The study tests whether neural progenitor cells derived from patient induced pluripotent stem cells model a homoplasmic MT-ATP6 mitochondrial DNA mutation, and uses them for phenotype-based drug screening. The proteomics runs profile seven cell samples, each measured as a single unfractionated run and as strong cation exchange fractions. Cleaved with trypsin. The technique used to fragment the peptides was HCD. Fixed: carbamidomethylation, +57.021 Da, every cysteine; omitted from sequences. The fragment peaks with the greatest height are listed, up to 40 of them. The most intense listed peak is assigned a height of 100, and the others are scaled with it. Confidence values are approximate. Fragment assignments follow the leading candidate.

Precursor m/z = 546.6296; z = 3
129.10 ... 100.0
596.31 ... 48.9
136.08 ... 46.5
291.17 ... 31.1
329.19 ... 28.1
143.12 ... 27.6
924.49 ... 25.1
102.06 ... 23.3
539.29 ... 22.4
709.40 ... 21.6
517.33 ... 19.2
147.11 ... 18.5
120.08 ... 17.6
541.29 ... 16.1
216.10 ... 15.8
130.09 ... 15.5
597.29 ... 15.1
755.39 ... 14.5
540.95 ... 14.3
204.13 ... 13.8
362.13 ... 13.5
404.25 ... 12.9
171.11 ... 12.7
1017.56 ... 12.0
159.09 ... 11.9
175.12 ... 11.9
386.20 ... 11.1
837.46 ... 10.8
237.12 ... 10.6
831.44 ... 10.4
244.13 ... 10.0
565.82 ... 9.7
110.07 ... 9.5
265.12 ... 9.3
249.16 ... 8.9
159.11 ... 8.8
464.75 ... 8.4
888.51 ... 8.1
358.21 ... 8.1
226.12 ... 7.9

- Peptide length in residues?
  Residues: 14.

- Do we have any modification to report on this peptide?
  No, nothing to report.

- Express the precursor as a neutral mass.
  The value is 1636.867 Da, the product of (m/z − 1.00728) and 3.

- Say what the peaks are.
  y1 +K 147.11; y2 +G 204.13; y3 +S 291.17; y4 +I 404.25; y5 +L 517.33; y8 +NEK 888.51; y9 +E 1017.56; y10²⁺ +I 565.82; y13²⁺ +DTY 755.39; b2 +KD 244.13; y1-H2O 129.10; y1-NH3 130.09; b2-H2O 226.12; precursor-NH3³⁺ 540.95; immonium E 102.06; immonium Y 136.08; precursor-NH3³⁺ isotope 541.29

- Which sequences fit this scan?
  KDTYIENEKLISGK
ID confidence: very strong

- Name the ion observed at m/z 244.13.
  m/z 244.13 = b2; the first 2 residues (KD), charge 1+.

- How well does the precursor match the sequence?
  The theoretical value, m/z 546.6297, yields a relative error of -0.1 ppm.

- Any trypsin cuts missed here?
  Yes; the enzyme missed 2, after K1 and K9.